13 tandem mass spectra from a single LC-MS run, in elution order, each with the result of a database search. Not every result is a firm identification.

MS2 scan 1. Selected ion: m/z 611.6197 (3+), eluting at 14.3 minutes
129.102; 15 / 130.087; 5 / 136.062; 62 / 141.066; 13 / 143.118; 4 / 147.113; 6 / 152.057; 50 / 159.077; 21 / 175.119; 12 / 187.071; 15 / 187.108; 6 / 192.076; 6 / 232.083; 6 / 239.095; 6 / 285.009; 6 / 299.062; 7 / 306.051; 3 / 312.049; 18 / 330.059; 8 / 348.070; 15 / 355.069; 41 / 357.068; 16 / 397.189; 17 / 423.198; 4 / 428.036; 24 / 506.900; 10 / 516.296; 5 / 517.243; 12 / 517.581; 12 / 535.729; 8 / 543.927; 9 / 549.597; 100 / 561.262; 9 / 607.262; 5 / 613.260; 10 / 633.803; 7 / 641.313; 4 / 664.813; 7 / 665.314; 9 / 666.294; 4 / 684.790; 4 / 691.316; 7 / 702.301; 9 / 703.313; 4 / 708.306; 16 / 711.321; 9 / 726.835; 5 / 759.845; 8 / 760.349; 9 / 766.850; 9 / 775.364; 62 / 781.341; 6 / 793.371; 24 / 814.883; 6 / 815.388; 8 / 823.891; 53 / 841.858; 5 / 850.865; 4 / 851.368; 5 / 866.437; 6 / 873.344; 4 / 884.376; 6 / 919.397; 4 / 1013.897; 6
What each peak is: 147.113: y1 | 866.437: y7 | 633.803: y10++ | 691.316: y11++ | 726.835: y12++ | 775.364: y13++ | 517.243: y13+++ | 823.891: y14++ | 549.597: y14+++ | 187.071: b2 | 129.102: y1-H2O | 130.087: y1-NH3 | 187.108: y2-NH3 | 766.850: y13-NH3++ | 814.883: y14-H2O++ | 815.388: y14-NH3++ | 613.260: b11-H2O++ | 159.077: a2 | 517.581: y13+++ isotope
Best candidate: GEPPADREDFERETGK, probability 90%
Mods: none
Chemical formula: C76H117N23O30
Precursor mass error: +2.0 ppm
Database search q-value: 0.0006
Protein: Ferredoxin-1 (fdxA, Q45972)
Position in protein: 85-100

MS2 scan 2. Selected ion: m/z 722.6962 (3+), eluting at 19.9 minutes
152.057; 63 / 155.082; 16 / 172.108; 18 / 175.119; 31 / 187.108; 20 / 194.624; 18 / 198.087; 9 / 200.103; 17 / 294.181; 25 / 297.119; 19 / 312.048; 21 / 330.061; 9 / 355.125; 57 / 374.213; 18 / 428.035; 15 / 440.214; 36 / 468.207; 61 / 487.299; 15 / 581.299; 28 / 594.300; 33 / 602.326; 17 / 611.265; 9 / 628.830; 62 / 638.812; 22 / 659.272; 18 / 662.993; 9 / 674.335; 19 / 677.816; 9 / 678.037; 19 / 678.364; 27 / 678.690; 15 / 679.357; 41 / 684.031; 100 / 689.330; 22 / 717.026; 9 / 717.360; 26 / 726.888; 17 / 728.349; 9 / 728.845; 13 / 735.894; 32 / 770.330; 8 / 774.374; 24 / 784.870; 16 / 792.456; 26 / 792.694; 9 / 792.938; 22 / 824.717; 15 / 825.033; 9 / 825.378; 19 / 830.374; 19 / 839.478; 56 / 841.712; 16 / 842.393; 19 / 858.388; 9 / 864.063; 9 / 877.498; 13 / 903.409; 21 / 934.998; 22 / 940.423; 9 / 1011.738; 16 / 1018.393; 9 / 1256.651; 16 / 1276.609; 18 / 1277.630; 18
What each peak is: 839.478: y8 | 677.816: y12++ | 728.349: y13++ | 784.870: y14++ | 200.103: b2 | 1256.651: y12-H3PO4 | 628.830: y12-H3PO4++ | 679.357: y13-H3PO4++ | 735.894: y14-H3PO4++ | 877.498: y17-H3PO4++ | 934.998: y18-H3PO4++ | 297.119: b3-H2O | 355.125: b4-NH3 | 468.207: b5-NH3 | 581.299: b6-NH3 | 172.108: a2 | 717.026: precursor-NH3+++ | 728.845: y13++ isotope
Best candidate: QADGLLLTPS(ph)HNPPRDGGIK, probability 90%
Mods: phosphorylation on S10
Chemical formula: C90H149N28O32P
Precursor mass error: +1.7 ppm
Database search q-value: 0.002
Protein: Phosphoglucomutase (CCNA_00083, A0A0H3C2P3)
Position in protein: 136-155

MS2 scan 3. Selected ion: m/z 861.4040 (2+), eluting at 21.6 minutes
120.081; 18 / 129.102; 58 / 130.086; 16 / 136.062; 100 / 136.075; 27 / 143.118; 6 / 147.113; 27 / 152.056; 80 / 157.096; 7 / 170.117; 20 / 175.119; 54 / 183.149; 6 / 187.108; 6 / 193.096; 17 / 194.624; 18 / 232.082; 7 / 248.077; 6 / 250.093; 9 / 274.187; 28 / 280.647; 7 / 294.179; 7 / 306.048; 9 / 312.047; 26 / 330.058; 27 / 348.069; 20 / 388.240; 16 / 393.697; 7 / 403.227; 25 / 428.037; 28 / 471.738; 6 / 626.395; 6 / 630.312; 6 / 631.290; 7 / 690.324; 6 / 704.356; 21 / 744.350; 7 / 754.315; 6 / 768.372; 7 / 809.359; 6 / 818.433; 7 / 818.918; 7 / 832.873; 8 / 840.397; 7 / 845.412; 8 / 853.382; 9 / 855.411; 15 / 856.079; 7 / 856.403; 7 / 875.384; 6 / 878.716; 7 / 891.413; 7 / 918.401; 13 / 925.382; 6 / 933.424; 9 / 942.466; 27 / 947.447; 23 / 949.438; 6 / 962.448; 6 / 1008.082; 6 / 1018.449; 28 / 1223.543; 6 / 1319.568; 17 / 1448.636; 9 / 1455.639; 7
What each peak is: 175.119: y1 | 274.187: y2 | 403.227: y3 | 704.356: y6 | 947.447: y8 | 1018.449: b8 | 1319.568: b11
Best candidate: MNMRLEQDVSDEVR, probability 90%
Mods: none
Chemical formula: C68H116N22O26S2
Precursor mass error: +3.6 ppm
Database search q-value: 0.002
Protein: DNA-directed RNA polymerase subunit beta (rpoB, B8GZW7)
Position in protein: 413-426

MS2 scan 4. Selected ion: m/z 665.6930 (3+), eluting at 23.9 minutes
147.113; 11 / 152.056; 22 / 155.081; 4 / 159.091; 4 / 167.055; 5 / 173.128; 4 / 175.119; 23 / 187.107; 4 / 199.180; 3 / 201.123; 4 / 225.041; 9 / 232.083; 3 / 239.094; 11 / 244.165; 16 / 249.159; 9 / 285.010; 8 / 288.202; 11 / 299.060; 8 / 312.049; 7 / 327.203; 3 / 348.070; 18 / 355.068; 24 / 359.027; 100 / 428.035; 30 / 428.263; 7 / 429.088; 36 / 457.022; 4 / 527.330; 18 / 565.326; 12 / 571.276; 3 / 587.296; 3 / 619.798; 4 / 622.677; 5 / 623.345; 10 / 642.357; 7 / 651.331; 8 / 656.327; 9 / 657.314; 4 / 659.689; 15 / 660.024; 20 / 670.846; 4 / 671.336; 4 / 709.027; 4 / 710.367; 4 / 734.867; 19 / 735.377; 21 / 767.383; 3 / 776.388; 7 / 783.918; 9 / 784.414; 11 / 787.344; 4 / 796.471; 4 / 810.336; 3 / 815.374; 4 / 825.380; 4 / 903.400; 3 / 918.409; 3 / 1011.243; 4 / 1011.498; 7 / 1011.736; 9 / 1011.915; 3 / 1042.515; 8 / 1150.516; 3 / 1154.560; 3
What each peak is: 175.119: y1 | 428.263: y4 | 527.330: y5 | 642.357: y6 | 565.326: y15+++ | 622.677: y17+++ | 571.276: b10++ | 734.867: b13++ | 784.414: b14++ | 825.380: b7-NH3 | 659.689: precursor-H2O+++ | 660.024: precursor-NH3+++
Best candidate: EGDEVRRLGEIVDVPVGR, probability 90%
Mods: none
Chemical formula: C84H143N27O29
Precursor mass error: +1.3 ppm
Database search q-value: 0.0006
Protein: ATP synthase subunit alpha (atpA, B8H5I2)
Position in protein: 85-102

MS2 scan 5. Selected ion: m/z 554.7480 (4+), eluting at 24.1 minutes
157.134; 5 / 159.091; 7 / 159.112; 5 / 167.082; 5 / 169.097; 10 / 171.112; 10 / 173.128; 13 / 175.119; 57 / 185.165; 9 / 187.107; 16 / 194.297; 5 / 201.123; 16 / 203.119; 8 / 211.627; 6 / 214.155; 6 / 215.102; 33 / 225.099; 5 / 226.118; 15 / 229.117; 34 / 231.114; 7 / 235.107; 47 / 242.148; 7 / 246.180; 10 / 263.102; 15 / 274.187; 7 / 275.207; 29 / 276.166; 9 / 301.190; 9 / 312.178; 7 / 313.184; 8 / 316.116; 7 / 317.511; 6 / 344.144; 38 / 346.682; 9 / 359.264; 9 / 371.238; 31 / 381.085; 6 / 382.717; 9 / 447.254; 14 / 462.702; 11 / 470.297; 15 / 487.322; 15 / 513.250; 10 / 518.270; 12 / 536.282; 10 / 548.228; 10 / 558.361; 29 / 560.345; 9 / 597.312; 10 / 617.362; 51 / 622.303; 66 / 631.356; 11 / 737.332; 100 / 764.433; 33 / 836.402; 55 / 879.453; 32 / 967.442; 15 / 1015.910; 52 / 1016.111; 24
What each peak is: 175.119: y1 | 312.178: y2 | 622.303: y4 | 737.332: y5 | 836.402: y6 | 967.442: y7 | 215.102: b2 | 187.107: a2
Best candidate: VDFMDRNDQQMVDFYHR, probability 90%
Mods: none
Chemical formula: C95H138N28O30S2
Precursor mass error: +2.4 ppm
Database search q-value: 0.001
Protein: Alpha-glucosidase (CCNA_00838, A0A0H3C6M8)
Position in protein: 413-429

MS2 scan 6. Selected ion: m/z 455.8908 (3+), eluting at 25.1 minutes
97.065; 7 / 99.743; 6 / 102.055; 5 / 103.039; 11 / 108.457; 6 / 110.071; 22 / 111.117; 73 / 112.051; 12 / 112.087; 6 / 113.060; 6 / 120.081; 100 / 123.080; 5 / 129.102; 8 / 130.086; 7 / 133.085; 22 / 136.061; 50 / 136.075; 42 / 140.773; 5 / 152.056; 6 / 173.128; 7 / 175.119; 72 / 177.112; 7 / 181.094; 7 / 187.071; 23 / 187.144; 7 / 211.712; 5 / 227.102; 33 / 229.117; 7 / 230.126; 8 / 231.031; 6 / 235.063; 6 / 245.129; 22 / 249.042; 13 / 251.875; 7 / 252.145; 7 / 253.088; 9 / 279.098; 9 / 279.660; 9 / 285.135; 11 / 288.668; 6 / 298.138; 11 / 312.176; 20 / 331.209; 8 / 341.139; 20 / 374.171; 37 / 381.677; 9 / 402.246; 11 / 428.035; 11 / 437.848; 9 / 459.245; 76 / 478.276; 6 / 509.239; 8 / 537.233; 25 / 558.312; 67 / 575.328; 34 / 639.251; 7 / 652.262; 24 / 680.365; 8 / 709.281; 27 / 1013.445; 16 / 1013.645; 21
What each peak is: no assignments
Best candidate: unassigned

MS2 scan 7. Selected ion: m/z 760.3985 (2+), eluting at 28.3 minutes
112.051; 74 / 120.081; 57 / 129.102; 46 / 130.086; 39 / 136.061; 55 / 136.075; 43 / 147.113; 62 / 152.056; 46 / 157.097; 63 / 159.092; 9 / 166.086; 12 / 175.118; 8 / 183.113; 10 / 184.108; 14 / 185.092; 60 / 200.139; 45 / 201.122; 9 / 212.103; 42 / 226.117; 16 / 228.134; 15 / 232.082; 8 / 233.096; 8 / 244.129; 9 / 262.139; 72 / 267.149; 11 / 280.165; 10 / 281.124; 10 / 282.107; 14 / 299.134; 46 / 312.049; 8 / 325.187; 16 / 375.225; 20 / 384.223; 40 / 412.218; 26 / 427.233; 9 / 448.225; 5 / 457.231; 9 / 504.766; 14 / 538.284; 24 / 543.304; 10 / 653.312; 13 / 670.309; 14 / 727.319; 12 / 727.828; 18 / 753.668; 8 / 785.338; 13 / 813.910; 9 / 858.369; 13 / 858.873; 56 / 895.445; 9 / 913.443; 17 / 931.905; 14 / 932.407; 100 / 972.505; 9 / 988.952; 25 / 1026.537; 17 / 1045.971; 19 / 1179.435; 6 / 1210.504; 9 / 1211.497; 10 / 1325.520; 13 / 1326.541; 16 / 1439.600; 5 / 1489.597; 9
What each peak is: 166.086: y1 | 543.304: b5 | 913.443: b9 | 457.231: b9++ | 1026.537: b10 | 895.445: b9-H2O | 448.225: b9-H2O++ | 504.766: b10-H2O++ | 120.081: F immonium
Best candidate: RAALMPDGTIVSAAF, probability 35%

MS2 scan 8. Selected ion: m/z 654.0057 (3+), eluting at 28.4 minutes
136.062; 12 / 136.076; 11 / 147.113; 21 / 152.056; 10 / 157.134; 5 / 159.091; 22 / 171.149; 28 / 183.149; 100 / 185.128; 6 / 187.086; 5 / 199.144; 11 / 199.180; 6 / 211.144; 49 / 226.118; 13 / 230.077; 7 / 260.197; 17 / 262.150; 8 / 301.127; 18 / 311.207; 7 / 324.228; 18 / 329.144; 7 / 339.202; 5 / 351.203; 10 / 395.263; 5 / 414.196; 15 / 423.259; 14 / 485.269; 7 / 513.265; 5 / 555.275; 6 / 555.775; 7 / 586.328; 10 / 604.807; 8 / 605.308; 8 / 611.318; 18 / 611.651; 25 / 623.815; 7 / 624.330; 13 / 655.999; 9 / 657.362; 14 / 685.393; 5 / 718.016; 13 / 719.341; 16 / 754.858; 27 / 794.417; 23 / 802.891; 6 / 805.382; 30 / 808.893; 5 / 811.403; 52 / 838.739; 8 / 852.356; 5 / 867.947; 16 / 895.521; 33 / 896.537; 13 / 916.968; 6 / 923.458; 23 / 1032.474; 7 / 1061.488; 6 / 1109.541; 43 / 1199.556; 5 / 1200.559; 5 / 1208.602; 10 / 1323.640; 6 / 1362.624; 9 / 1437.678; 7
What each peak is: 147.113: y1 | 260.197: y2 | 423.259: y3 | 586.328: y4 | 657.362: y5 | 794.417: y6 | 923.458: y7 | 1109.541: y8 | 555.275: y8++ | 1208.602: y9 | 604.807: y9++ | 1323.640: y10 | 1437.678: y11 | 719.341: y11++ | 754.858: y12++ | 811.403: y13++ | 867.947: y14++ | 611.318: y15+++ | 226.118: b3 | 339.202: b4 | 802.891: y13-NH3++ | 311.207: a4 | 324.228: int. PIL | 329.144: int. NDV | 395.263: int. APIL | 414.196: int. LAND | 624.330: int. PILAND | 136.076: Y immonium | 159.091: W immonium | 555.775: y8++ isotope | 605.308: y9++ isotope | 611.651: y15+++ isotope
Best candidate: GAPILANDVWEHAYYLK, probability 99%
Mods: none
Chemical formula: C93H134N22O25
Precursor mass error: +3.2 ppm
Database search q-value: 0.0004
Protein: Superoxide dismutase (CCNA_01855, A0A0H3C8Y7)
Position in protein: 192-208

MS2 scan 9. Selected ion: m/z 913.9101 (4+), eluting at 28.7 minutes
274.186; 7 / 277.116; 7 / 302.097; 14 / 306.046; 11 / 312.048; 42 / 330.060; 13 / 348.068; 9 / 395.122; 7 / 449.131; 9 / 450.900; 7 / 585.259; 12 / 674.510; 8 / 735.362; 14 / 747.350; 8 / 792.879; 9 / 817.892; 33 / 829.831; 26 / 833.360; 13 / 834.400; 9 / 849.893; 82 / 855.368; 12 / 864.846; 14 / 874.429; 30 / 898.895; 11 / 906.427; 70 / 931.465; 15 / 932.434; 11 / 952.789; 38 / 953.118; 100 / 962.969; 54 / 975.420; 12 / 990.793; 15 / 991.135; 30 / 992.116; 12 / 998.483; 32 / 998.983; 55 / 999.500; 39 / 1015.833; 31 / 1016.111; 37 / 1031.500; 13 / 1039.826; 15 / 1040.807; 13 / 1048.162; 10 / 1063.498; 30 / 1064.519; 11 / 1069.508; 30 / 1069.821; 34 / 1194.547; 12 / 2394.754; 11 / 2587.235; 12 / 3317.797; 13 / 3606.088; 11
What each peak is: 735.362: y14++ | 792.879: y15++ | 849.893: y16++ | 906.427: y17++ | 962.969: y18++ | 998.483: y19++ | 952.789: y26+++ | 990.793: y27+++ | 1039.826: y28+++ | 1194.547: y32+++ | 302.097: b3 | 449.131: b4 | 864.846: b15++ | 817.892: y16-CH4SO++ | 953.118: y26+++ isotope | 991.135: y27+++ isotope | 998.983: y19++ isotope
Best candidate: ADDM(ox)SFNPTRDDFEALLNDSM(ox)GGRDFAEGTVVK, probability 90%
Mods: oxidation on M4 and oxidation on M21
Chemical formula: C153H234N42O58S2
Precursor mass error: +0.5 ppm
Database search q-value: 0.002
Protein: 30S ribosomal protein S1 (CCNA_03702, A0A0H3CCW5)
Position in protein: 2-34

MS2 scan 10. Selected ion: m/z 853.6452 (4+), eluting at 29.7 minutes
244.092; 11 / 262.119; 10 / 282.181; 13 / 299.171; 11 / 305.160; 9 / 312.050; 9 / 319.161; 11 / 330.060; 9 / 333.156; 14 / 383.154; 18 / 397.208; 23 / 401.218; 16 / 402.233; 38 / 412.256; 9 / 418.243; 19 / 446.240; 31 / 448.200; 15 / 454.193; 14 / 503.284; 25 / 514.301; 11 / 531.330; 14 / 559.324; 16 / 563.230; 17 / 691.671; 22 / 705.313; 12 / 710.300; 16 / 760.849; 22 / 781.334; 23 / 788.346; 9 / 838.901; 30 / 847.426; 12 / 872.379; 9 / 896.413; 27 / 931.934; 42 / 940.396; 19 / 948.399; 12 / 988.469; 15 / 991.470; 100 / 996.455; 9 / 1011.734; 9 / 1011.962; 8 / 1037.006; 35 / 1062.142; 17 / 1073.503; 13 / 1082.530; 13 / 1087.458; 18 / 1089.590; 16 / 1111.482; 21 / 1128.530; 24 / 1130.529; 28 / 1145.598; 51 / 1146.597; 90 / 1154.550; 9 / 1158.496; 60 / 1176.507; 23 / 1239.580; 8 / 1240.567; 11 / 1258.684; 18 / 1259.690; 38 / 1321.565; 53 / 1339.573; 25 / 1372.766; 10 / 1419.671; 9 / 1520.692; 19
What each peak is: 319.161: y3 | 448.200: y4 | 563.230: y5 | 710.300: y6 | 781.334: y7 | 991.470: y9 | 1128.530: y10 | 1419.671: y12 | 1520.692: y13 | 760.849: y13++ | 838.901: y15++ | 896.413: y16++ | 931.934: y17++ | 988.469: y18++ | 1037.006: y19++ | 691.671: y19+++ | 1176.507: b10 | 1339.573: b11 | 1239.580: y11-NH3 | 383.154: b4-H2O | 454.193: b5-H2O | 940.396: b8-H2O | 1087.458: b9-H2O | 1158.496: b10-H2O | 1321.565: b11-H2O | 244.092: int. DGA | 282.181: int. PLA | 397.208: int. PLAD
Best candidate: EVDGAYWHFAYPLADGVTYQHPIAFDEDGK, probability 99%
Mods: none
Chemical formula: C159H215N37O48
Precursor mass error: -0.1 ppm
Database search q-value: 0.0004
Protein: Valine--tRNA ligase (valS, Q9A8N3)
Position in protein: 193-222

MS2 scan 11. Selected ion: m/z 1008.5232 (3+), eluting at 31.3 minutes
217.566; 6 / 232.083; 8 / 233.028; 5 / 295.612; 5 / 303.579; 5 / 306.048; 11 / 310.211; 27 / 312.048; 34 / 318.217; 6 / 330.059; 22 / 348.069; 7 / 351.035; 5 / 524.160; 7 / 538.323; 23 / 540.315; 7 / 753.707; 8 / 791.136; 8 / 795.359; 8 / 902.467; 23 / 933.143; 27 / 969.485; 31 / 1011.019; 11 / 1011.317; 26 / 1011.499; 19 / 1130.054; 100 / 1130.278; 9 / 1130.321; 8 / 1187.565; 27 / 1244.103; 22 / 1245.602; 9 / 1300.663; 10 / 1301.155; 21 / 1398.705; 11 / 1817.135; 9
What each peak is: 902.467: y8 | 1130.054: y21++ | 1187.565: y22++ | 1244.103: y23++ | 1300.663: y24++ | 1398.705: y26++ | 310.211: int. PVI | 538.323: int. PVILD | 1301.155: y24++ isotope
Best candidate: AGVPVILDPQDDLPGSFETLGSRLDNAAR, probability 60%

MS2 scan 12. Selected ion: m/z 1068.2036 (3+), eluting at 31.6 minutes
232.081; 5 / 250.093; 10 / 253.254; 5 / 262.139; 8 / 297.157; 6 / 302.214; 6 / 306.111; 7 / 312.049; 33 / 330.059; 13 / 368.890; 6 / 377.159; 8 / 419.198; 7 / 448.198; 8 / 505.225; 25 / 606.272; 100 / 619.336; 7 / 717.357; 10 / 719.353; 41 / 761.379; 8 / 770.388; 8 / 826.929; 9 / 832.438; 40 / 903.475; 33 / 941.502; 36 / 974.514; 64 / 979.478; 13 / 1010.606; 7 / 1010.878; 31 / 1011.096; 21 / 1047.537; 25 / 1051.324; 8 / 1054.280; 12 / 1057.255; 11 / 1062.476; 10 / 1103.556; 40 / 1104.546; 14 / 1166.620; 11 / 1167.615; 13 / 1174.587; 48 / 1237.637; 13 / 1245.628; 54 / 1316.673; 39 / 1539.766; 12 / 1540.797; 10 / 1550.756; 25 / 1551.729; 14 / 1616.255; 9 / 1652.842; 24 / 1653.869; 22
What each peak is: 262.139: y2 | 448.198: y4 | 505.225: y5 | 606.272: y6 | 719.353: y7 | 832.438: y8 | 903.475: y9 | 974.514: y10 | 1103.556: y11 | 1174.587: y12 | 1245.628: y13 | 1316.673: y14 | 1550.756: y16 | 941.502: b9 | 1166.620: b12 | 1237.637: b13 | 619.336: b13++ | 1539.766: b17 | 770.388: b17++ | 1652.842: b18 | 826.929: b18++ | 979.478: b21++ | 761.379: b17-H2O++ | 297.157: int. PGAA | 306.111: int. SM(ox)A | 1167.615: b12 isotope
Best candidate: AVDGLLDRTPGAAGSSALSM(ox)AAAEAALITGADDK, probability 99%
Mods: oxidation on M20
Chemical formula: C133H224N38O51S
Precursor mass error: +2.1 ppm
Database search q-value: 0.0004
Protein: Uncharacterized protein (CCNA_03102, A0A0H3CCD8)
Position in protein: 125-158

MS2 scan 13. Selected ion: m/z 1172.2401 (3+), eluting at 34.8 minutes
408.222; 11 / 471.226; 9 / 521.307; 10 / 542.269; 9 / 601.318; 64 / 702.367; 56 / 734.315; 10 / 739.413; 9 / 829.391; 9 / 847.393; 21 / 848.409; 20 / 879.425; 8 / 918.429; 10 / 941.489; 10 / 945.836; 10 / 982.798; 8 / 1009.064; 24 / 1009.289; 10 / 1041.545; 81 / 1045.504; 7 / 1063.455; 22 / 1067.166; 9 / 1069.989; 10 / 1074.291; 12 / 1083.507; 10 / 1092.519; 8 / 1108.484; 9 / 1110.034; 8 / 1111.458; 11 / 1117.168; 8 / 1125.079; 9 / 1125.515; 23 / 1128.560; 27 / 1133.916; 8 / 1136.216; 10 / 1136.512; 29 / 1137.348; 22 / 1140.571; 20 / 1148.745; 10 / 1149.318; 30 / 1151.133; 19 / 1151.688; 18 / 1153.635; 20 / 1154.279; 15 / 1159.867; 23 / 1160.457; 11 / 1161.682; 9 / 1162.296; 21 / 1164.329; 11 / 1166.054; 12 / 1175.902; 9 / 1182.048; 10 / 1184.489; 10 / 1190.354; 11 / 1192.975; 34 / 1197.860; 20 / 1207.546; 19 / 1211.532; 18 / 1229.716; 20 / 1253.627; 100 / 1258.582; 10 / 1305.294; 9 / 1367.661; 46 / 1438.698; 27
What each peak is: 601.318: y5 | 702.367: y6 | 408.222: y7++ | 1041.545: y9 | 1253.627: y11 | 1367.661: y12 | 1438.698: y13 | 734.315: b7 | 847.393: b8 | 918.429: b9 | 1136.512: b11 | 1207.546: b12 | 829.391: b8-H2O | 471.226: int. PEMI | 521.307: int. PNPVI
Best candidate: GAFTPEMIASMAPNPVIFAMANPDPEITPEEVK, probability 90%
Mods: none
Chemical formula: C157H244N36O49S3
Precursor mass error: +3.3 ppm
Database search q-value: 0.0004
Protein: NADP-dependent malic enzyme (CCNA_03663, A0A0H3CFK2)
Position in protein: 276-308

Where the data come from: The sample under study is from Caulobacter vibrioides NA1000. The sample: strain: NA1000; material: cells; genotype: wild type; time: exponential phase; medium: PYE; extract: SCX fraction, IMAC phosphopeptide enrichment. Proteolytic enzyme: trypsin. The mass spectrometer used was Q Exactive, with HCD as the fragmentation method.